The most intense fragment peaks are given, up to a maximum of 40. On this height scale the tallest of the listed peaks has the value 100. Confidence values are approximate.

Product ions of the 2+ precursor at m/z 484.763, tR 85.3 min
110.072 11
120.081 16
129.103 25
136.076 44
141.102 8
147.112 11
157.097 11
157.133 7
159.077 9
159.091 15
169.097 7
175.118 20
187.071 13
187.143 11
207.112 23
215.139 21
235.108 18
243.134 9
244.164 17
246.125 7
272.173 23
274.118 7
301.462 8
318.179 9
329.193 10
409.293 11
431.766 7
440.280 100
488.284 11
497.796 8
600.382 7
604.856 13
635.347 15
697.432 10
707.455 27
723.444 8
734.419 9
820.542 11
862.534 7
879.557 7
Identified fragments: y1 at 147.112; y3 at 318.179; y5 at 488.284; y6 at 635.347; y7 at 734.419; b2 at 235.108; y1-H2O at 129.103; a2 at 207.112; imm(F) at 120.081; imm(Y) at 136.076
Match: YAVFGLGNK (confidence 0.99)
Elemental formula: C46H69N11O12; Theoretical neutral mass: 967.5127 Da; Explained intensity: 30%; Cleavages seen: 5 of 8; Neutral mass: 967.511 Da; Order taken from the database: Y1-A2, G5-L6, G7-N8

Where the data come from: The sample material stems from Sus scrofa domesticus. Enzyme: trypsin. The measurements used Q Exactive HF as the mass spectrometer and HCD for fragmentation.